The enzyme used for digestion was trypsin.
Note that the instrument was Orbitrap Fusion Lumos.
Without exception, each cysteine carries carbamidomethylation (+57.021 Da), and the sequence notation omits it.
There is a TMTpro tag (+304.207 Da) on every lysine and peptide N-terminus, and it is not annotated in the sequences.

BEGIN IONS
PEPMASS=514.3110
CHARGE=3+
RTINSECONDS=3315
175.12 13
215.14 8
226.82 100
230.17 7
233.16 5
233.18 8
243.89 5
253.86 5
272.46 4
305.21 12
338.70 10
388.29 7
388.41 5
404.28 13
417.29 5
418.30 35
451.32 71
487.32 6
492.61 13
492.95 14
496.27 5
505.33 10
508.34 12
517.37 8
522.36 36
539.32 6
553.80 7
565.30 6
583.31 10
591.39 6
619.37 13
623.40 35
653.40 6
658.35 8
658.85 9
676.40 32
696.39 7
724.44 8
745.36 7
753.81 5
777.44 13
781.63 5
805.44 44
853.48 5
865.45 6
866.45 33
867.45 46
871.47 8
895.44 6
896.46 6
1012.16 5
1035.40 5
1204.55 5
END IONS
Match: LSNGELTAK
Probability correct: 0.99
Alternatives: none close
Elemental formula: C55[13C]14H119N13[15N]4O21; Error: -0.4 ppm; Bonds covered: 8 of 8
Peak assignments:
305.21,tag ion
418.30,b1
451.32,y1
487.32,b2-H2O
505.33,b2
522.36,y2
553.80,y8-NH3(2+)
619.37,b3
623.40,y3
676.40,b4
777.44,a5
805.44,b5